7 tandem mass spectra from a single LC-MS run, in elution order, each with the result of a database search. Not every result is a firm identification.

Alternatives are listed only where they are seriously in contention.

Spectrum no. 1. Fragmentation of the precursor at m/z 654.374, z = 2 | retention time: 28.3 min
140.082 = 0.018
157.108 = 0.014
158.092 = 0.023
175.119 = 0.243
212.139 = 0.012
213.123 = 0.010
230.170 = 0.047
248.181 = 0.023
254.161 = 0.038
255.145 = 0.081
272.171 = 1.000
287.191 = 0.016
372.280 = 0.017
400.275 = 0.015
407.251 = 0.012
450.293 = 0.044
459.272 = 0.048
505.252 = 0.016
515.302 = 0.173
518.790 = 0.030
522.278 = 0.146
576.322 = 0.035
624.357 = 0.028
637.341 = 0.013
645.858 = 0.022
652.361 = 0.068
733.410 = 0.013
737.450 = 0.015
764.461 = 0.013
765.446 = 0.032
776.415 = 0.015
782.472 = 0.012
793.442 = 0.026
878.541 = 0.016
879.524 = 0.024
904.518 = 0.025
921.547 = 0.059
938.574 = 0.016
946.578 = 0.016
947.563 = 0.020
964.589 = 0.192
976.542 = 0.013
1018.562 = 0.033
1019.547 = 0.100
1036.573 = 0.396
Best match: (tmt)-GIDHIRDPR - almost certain, 99%
Peak annotations:
y2	272.171
b7	1036.573
y1	175.119
b3	515.302
internal DHIR	522.278
b7-NH3	1019.547
y2-NH3	255.145
b4	652.361
b6	921.547
intact tag	230.170
y2-H2O	254.161
b7-H2O	1018.562
b5	765.446
b7^2+	518.790
y6	793.442
b6-NH3	904.518
y1-NH3	158.092
parent-NH3^2+	645.858
a2	372.280
b1	287.191
a5	737.450
b2	400.275
y6-NH3	776.415
y1-H2O	157.108
internal HIR	407.251

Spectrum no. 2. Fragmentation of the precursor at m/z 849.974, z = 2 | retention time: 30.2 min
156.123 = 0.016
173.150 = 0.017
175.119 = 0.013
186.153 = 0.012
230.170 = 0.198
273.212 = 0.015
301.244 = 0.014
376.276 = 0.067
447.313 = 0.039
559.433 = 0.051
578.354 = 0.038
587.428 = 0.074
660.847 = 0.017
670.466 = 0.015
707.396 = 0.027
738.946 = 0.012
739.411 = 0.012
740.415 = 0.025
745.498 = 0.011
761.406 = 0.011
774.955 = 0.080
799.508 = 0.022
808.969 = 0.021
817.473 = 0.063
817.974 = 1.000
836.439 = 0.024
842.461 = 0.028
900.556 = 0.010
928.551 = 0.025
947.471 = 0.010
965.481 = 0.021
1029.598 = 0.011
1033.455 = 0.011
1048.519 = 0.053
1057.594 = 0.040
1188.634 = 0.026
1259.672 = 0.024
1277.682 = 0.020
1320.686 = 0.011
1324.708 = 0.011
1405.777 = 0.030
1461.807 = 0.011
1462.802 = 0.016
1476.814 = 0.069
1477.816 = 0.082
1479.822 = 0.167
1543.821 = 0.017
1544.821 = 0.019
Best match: (tmt)-K(tmt)M(ox)EEEMAK(tmt) - highly likely, 90%
Peak annotations:
parent-CH4SO^2+	817.974
intact tag	230.170
b1	587.428
y1	376.276
y7-CH4SO	1048.519
a1	559.433
b5-CH4SO	1057.594
y2	447.313
y3	578.354
y4	707.396
b6-CH4SO	1188.634
b4-CH4SO	928.551
b7-CH4SO	1259.672
y5	836.439
b3-CH4SO	799.508
y6	965.481
b2-CH4SO	670.466
y6-H2O	947.471

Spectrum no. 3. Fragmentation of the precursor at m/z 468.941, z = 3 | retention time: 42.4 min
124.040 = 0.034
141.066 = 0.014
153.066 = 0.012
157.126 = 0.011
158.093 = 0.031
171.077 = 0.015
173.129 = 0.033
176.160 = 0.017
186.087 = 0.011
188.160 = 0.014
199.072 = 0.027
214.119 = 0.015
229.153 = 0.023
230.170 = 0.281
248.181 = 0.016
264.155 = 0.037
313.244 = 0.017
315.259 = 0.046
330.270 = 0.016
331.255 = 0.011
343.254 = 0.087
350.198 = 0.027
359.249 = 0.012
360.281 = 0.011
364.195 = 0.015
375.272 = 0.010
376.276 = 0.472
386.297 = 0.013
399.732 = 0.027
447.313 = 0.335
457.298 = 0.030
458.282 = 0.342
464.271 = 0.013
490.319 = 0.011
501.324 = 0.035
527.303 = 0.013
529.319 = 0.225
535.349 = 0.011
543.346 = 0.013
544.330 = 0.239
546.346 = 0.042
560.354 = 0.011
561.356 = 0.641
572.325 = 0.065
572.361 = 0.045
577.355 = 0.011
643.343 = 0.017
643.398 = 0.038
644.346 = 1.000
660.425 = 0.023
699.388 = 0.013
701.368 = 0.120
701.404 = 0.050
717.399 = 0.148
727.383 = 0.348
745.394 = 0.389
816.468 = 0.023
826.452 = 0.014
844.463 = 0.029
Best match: (tmt)-LDADTVNAK(tmt) - almost certain, 99%
Peak annotations:
b4	644.346
y3	561.356
y1	376.276
b5	745.394
b5-H2O	727.383
b2	458.282
y2	447.313
intact tag	230.170
y3-NH3	544.330
b3	529.319
a5	717.399
b1	343.254
a1	315.259
y4-NH3	643.398
a3	501.324
internal NA-CO	158.093
b6	844.463
a6	816.468
y4	660.425
internal VN	214.119
b6-H2O	826.452
y3-H2O	543.346
y1-NH3	359.249
internal NA	186.087

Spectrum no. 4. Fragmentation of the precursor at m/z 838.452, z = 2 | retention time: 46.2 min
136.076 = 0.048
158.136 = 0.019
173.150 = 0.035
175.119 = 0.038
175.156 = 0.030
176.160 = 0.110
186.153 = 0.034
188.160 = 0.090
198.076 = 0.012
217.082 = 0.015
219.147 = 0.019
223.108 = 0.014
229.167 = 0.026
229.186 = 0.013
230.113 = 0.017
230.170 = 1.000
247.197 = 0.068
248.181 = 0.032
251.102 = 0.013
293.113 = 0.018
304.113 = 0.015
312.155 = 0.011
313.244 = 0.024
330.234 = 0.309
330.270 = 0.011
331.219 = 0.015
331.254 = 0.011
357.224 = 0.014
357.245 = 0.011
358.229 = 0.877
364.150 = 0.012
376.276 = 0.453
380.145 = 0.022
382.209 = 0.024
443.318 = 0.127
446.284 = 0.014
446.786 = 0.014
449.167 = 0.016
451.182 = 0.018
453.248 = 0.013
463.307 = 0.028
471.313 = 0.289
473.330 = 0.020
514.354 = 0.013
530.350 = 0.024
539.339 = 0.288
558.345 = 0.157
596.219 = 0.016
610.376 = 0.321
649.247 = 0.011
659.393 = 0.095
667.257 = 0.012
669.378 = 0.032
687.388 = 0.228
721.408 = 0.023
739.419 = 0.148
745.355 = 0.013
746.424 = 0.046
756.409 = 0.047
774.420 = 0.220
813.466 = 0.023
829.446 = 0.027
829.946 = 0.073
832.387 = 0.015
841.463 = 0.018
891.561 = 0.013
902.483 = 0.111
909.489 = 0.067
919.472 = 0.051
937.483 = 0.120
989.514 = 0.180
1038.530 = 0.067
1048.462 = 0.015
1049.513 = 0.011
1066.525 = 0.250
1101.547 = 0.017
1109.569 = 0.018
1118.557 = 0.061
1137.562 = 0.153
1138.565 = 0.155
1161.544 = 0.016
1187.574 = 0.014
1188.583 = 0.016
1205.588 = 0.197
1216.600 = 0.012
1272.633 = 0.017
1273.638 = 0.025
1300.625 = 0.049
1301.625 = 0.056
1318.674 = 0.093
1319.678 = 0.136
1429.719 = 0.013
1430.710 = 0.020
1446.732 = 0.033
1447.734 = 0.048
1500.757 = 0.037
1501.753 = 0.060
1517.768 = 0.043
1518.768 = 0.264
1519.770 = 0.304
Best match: (tmt)-QISESYEAYK(tmt) - almost certain, 99%
Peak annotations:
intact tag	230.170
b1	358.229
y1	376.276
y3	610.376
a1	330.234
b2	471.313
y2	539.339
b7	1066.525
b4	687.388
b5	774.420
y8	1205.588
y6	989.514
b3	558.345
b8 M+1	1138.565
b8	1137.562
y4	739.419
y9 M+1	1319.678
a2	443.318
b6	937.483
y5	902.483
a4	659.393
y9	1318.674
parent-NH3^2+	829.946
a6	909.489
a7	1038.530
y7	1118.557
b9 M+1	1301.625
b6-H2O	919.472
b9	1300.625
imm. Y	136.076
b5-H2O	756.409
a5	746.424
b4-H2O	669.378
parent-H2O^2+	829.446
a9 M+1	1273.638
a3	530.350
y4-H2O	721.408
internal ESY	380.145
a8	1109.569
internal SYEA	451.182
internal YE	293.113
a9	1272.633
y8-H2O M+1	1188.583
internal SE	217.082
internal SES	304.113
y8-H2O	1187.574
internal SY-CO	223.108
internal SY	251.102
internal YEA	364.150

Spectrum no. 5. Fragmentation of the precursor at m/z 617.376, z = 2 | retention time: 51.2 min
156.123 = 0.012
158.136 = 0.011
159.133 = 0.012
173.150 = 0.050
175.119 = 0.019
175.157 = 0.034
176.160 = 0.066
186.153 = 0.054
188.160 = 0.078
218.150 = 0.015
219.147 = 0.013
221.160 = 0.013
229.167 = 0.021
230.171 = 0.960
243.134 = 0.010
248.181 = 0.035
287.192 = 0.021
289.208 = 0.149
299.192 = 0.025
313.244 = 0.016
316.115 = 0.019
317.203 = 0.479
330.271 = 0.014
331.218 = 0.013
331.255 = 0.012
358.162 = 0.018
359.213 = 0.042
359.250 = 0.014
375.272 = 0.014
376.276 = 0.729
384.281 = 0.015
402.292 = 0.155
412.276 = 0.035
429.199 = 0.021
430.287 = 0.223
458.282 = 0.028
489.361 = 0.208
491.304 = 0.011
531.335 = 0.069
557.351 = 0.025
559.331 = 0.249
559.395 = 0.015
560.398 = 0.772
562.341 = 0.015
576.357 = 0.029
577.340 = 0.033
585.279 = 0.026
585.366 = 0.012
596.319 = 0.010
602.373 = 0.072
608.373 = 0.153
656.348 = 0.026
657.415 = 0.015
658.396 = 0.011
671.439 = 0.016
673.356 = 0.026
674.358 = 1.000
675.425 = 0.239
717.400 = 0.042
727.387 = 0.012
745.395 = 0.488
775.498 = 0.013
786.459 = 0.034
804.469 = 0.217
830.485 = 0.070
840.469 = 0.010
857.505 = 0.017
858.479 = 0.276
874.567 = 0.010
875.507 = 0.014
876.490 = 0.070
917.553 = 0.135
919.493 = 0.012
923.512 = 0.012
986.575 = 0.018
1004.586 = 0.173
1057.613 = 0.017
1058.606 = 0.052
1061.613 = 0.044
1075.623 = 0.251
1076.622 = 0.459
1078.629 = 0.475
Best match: (tmt)-SIEDAIK(tmt) - more likely than not, 75%; (tmt)-SLEDAIK(tmt) - less likely, 20%
Peak annotations under the best match:
b4	674.358
intact tag	230.171
y3	560.398
y1	376.276
b5	745.395
b1	317.203
b6	858.479
b3	559.331
y4	675.425
b2	430.287
y5	804.469
y2	489.361
a2	402.292
parent-H2O^2+	608.373
a1	289.208
y6	917.553
a6	830.485
a3	531.335
a5	717.400
b2-H2O	412.276
y5-H2O	786.459
b4-H2O	656.348
internal IEDA	429.199
internal EDA	316.115
internal IED	358.162
y4-H2O	657.415
y1-NH3	359.250
b5-H2O	727.387
y4-NH3	658.396
b6-H2O	840.469
internal IE	243.134

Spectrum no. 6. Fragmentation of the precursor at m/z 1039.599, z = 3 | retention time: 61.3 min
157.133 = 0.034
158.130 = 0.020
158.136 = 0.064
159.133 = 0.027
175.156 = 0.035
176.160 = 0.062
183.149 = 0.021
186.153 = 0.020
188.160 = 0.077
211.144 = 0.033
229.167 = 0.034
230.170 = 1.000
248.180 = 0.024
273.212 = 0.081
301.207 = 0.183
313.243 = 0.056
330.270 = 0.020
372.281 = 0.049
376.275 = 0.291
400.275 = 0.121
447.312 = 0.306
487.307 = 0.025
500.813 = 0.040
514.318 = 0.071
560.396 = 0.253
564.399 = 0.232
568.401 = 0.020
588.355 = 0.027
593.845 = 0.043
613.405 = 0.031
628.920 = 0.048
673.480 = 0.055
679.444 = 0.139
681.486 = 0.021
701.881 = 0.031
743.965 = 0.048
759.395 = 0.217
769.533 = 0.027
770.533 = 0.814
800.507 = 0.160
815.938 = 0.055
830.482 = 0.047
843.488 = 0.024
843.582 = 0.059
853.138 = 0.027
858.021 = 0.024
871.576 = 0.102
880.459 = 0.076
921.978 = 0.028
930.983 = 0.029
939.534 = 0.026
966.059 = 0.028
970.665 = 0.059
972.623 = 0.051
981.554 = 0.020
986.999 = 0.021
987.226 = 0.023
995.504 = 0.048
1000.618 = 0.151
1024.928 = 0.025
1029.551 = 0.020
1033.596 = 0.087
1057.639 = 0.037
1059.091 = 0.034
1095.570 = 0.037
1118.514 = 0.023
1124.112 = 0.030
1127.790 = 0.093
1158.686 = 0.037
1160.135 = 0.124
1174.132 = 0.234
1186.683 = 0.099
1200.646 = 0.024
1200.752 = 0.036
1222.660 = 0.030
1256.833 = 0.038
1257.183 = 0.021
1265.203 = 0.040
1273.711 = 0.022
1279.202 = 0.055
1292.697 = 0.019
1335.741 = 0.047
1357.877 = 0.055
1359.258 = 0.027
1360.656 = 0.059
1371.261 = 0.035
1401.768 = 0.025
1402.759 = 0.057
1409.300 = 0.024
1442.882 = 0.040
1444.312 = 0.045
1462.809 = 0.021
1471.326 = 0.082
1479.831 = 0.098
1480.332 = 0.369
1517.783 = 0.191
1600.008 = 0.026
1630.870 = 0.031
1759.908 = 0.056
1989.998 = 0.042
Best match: (tmt)-AVNK(tmt)EGESEDLETEK(tmt)PIIAK(tmt) - almost certain, 99%
Peak annotations:
intact tag	230.170
y5	770.533
y2	447.312
y1	376.275
y3	560.396
b15^2+	1174.132
y6^2+	564.399
b10^2+	759.395
b10	1517.783
b1	301.207
y10^2+	800.507
b5	1000.618
y8^2+	679.444
b2	400.275
b4	871.576
b7	1186.683
y6	1127.790
parent-H2O^3+	1033.596
a1	273.212
b12^2+	880.459
b3	514.318
a4	843.582
b9	1402.759
b12	1759.908
b17^2+	1279.202
b11^2+	815.938
y8	1357.877
y4	673.480
a5	972.623
a2	372.281
y9^2+	743.965
b14^2+	995.504
y7^2+	628.920
b18^2+	1335.741
b7^2+	593.845
b14	1989.998
b5^2+	500.813
y7	1256.833
a7	1158.686
b6	1057.639
b19^2+	1371.261
y15^2+	1059.091
internal PI	211.144
b11	1630.870
b9^2+	701.881
b16^2+	1222.660
b13^2+	930.983
b13-H2O^2+	921.978
y13^2+	966.059
internal TEK(tmt)	588.355
y18^2+	1359.258
y10	1600.008
y19^3+	939.534
internal K(tmt)E	487.307
y11^2+	858.021
b8	1273.711
internal K(tmt)PII	681.486
b14-NH3^2+	986.999
internal PI-CO	183.149
internal K(tmt)PI	568.401

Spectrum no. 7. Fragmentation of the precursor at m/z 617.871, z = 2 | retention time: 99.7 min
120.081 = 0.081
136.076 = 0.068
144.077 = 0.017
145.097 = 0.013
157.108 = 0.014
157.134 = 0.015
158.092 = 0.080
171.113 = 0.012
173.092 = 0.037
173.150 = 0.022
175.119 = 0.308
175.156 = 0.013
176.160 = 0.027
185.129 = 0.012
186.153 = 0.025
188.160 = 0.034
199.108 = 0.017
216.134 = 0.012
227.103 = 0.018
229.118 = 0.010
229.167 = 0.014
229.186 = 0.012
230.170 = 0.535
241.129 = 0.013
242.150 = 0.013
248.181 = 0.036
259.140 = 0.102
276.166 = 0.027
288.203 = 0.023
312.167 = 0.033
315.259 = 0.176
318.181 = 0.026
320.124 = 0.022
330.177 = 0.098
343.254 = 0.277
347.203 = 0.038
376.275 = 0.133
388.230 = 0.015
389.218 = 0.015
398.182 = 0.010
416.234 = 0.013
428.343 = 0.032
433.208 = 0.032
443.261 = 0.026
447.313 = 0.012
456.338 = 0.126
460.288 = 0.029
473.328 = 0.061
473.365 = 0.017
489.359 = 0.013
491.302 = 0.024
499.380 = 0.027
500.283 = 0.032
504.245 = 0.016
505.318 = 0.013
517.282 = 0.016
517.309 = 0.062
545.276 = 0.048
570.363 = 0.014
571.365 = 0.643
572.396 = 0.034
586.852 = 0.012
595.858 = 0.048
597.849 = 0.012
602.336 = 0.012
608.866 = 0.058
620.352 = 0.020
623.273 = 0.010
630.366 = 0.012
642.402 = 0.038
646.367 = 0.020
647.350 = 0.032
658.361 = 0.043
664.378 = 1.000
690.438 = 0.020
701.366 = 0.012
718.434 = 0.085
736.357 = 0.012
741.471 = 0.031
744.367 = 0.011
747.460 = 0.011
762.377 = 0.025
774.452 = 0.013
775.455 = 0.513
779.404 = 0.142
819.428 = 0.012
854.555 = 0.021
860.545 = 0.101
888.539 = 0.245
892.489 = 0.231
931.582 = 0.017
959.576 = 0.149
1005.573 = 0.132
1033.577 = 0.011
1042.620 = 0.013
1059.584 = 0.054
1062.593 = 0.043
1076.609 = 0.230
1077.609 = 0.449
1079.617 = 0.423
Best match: (tmt)-LIDFGLATR - almost certain, 99%
Peak annotations:
y6	664.378
b3	571.365
intact tag	230.170
b5	775.455
y1	175.119
b1	343.254
b6	888.539
y8	892.489
a1	315.259
b7	959.576
y7	779.404
b2	456.338
y2-NH3	259.140
a6	860.545
y3-NH3	330.177
b4	718.434
imm. F	120.081
y1-NH3	158.092
y5	517.309
parent-H2O^2+	608.866
y3	347.203
internal AT	173.092
a2	428.343
y6-NH3	647.350
y5-NH3	500.283
internal IDFG	433.208
y4	460.288
y2	276.166
internal FGL	318.181
y4-NH3	443.261
y7-NH3	762.377
internal DFG	320.124
a4	690.438
y6-H2O	646.367
a7	931.582
internal FGLA	389.218
internal LA-CO	157.134
y1-H2O	157.108
internal AT-CO	145.097
internal GLA	242.150
b8-H2O	1042.620
internal LA	185.129
internal GL	171.113
a5	747.460
internal ID	229.118

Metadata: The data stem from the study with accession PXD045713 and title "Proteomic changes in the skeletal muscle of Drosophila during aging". The sample comes from Drosophila melanogaster. Proteins were subjected to digestion with trypsin. Recorded with HCD fragmentation (instrument: Orbitrap Fusion).